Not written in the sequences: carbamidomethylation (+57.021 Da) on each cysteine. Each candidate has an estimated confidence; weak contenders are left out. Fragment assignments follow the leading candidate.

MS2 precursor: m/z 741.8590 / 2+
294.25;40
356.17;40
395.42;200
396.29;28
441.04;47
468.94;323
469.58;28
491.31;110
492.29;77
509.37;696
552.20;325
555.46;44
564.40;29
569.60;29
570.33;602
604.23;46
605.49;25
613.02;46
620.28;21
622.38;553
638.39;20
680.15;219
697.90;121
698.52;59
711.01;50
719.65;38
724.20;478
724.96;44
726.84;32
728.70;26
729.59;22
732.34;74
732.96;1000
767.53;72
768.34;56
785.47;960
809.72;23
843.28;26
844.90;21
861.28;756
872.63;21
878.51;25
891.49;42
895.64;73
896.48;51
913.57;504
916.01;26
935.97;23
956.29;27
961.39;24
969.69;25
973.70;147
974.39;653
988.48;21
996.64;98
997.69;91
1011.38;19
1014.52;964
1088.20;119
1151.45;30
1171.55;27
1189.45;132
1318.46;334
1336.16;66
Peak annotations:
* 294.25 = y2
* 395.42 = y3
* 509.37 = y4
* 622.38 = y5
* 785.47 = y6
* 913.57 = y7
* 1014.52 = y8
* 564.40 = y9²⁺
* 356.17 = b3
* 468.94 = b4
* 570.33 = b5
* 861.28 = b7
* 974.39 = b8
* 1088.20 = b9
* 1189.45 = b10
* 491.31 = y4-H2O
* 767.53 = y6-H2O
* 996.64 = y8-H2O
* 552.20 = b5-H2O
* 680.15 = b6-H2O
* 843.28 = b7-H2O
* 956.29 = b8-H2O
* 1171.55 = b10-H2O
* 732.96 = precursor-H2O²⁺
* 396.29 = y3 M+1
Peptide call: (pyro)-QEDLTQYLNTFK [0.99]
Modifications: cyclisation to pyroglutamate on the N-terminus
Formula: C67H99N15O23
Error: -0.3 ppm
Cleavages seen: 8 of 11
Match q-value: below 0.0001
Neutral mass: 1481.703 Da
Order not shown by the fragments: Q1-D3, F11-K12

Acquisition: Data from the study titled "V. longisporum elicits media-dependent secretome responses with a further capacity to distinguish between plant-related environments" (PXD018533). The sample was taken from Verticillium longisporum. Experimental condition: strain: Vl43; material: culture supernatant (exoproteome); medium: simulated xylem medium; time: 4 days in test medium after 4 days pre-culture. enzyme=trypsin. The mass spectrometer used was LTQ Orbitrap Velos, with CID as the fragmentation method. The fragment scans are low resolution (about ±0.5 m/z).